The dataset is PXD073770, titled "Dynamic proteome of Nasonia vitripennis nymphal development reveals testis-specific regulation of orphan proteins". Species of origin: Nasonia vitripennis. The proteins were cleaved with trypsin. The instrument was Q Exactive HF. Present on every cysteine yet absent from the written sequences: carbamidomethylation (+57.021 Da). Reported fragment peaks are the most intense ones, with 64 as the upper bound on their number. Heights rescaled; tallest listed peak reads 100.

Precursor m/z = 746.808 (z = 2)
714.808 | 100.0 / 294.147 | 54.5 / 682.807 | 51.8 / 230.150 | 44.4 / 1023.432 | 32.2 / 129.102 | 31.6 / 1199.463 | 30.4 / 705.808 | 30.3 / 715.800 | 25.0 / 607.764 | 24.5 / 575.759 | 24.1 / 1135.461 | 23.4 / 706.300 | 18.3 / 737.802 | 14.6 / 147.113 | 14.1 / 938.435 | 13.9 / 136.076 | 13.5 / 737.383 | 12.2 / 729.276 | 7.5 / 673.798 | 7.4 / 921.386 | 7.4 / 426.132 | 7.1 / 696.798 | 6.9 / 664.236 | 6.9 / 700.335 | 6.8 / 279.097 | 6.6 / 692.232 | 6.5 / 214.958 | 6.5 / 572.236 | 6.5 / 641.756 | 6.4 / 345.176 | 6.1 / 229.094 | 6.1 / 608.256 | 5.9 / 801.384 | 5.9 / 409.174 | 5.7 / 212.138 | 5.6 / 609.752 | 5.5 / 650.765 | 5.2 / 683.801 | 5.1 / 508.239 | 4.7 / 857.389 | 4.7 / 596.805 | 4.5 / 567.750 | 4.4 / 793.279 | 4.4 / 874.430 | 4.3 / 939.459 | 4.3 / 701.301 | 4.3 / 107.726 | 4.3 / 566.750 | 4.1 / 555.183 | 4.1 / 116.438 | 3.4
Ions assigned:
147.113  y1
294.147  y2
409.174  y3
572.236  y4
700.335  y5
801.384  y6
938.435  y7
607.764  y9 2+
279.097  b2
426.132  b3
692.232  b5
793.279  b6
1199.463  b9
129.102  y1-H2O
230.150  y2-CH4SO
345.176  y3-CH4SO
508.239  y4-CH4SO
737.383  y6-CH4SO
575.759  y9-CH4SO 2+
1135.461  b9-CH4SO
664.236  a5
714.808  parent-CH4SO 2+
737.802  parent-H2O 2+
136.076  imm Y
Possible identities:
1. YDM[Oxidation]EHTKYDM[Oxidation]K (very high, 99%)
Mods: oxidation on M3 and oxidation on M10; Monoisotopic mass: 1491.6010 Da; Explained intensity: 63%; Cleavages seen: 9 of 10; From protein: Uncharacterized protein (A0A7M7TCF4); Protein positions: 25-35